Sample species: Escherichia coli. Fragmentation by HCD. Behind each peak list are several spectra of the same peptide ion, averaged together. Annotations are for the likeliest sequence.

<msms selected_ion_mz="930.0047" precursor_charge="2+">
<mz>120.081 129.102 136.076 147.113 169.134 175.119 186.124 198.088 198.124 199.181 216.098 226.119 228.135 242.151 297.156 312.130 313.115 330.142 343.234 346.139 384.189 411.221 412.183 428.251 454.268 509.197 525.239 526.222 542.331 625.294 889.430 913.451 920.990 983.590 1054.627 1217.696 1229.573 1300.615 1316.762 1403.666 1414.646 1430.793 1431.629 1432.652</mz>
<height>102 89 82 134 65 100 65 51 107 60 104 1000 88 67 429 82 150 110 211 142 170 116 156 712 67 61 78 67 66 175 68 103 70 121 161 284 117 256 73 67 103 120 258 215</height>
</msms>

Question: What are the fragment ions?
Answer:
mz,ion
129.10,y1-H2O+
136.08,imm Y
147.11,y1+
198.09,b2-H2O+
216.10,b2+
297.16,int AQP
312.13,b3-H2O+
313.12,b3-NH3+
330.14,b3+
343.23,y3+
412.18,b4-NH3+
454.27,y4-NH3+
525.24,b5-H2O+
526.22,b5-NH3+
542.33,y5+
625.29,b6-NH3+
983.59,y9+
1054.63,y10+
1217.70,y11+
1316.76,y12+
1430.79,y13+

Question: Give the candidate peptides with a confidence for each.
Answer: QSNVNVYASLLQAQPVK [very strong, 99%]

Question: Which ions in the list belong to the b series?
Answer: b2 and b3.